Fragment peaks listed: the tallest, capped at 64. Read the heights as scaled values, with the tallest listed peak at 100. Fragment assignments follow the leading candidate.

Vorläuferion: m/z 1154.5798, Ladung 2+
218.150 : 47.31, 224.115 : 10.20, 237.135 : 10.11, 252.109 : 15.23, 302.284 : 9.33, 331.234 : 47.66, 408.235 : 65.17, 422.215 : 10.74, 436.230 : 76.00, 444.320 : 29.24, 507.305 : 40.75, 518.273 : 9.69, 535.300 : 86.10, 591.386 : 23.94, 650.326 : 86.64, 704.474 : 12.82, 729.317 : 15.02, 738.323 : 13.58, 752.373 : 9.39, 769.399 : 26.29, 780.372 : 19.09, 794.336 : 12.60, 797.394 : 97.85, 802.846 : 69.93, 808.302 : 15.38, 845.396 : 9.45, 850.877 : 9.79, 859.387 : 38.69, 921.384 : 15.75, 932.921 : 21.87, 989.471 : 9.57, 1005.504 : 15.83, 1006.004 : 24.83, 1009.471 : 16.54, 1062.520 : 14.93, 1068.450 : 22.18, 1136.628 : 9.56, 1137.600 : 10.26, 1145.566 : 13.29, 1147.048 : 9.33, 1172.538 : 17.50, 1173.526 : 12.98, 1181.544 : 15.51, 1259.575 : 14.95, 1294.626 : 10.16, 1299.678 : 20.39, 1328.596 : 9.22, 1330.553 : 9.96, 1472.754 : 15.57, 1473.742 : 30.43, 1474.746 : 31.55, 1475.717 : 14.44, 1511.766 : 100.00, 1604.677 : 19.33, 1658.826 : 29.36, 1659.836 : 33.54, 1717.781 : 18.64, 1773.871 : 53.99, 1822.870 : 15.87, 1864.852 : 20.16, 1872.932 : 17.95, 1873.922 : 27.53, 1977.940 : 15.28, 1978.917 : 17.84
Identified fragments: [(218.150, "y2"), (331.234, "y3"), (444.320, "y4"), (591.386, "y5"), (704.474, "y6"), (1136.628, "y10"), (1299.678, "y11"), (1511.766, "y13"), (1658.826, "y14"), (1773.871, "y15"), (1872.932, "y16"), (1005.504, "y17(2+)"), (1062.520, "y18(2+)"), (436.230, "b4"), (535.300, "b5"), (650.326, "b6"), (797.394, "b7"), (1009.471, "b9"), (1172.538, "b10"), (1259.575, "b11"), (738.323, "b13(2+)"), (1604.677, "b14"), (802.846, "b14(2+)"), (1717.781, "b15"), (859.387, "b15(2+)"), (1864.852, "b16"), (932.921, "b16(2+)"), (1977.940, "b17"), (989.471, "b17(2+)"), (518.273, "b5-NH3"), (780.372, "b7-NH3"), (1328.596, "b12-H2O"), (729.317, "b13-H2O(2+)"), (794.336, "b14-NH3(2+)"), (850.877, "b15-NH3(2+)"), (408.235, "a4"), (507.305, "a5"), (769.399, "a7"), (1145.566, "prec-H2O(2+)"), (224.115, "int. NH-CO"), (237.135, "int. HV"), (252.109, "int. NH"), (422.215, "int. ANHV"), (1006.004, "y17(2+) M+1"), (1659.836, "y14 M+1"), (1873.922, "y16 M+1")]
Call: IANHVDFPDYSSEELFIIAK (prob. 0.99)
Modified residues: none | Molecular formula: C107H158N24O33 | Precursor error: +1.2 ppm | Cleavages seen: 15 of 19 | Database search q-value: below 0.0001 | Observed mass: 2307.145 Da

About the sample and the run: Source organism: Ectocarpus siliculosus. Experimental condition: strain: Ec32; material: histones from isolated nuclei; extract: acid-extracted histones, SDS-PAGE gel band, protease digest. Protein digestion was performed with trypsin. Recorded with HCD fragmentation (instrument: Q Exactive HF-X).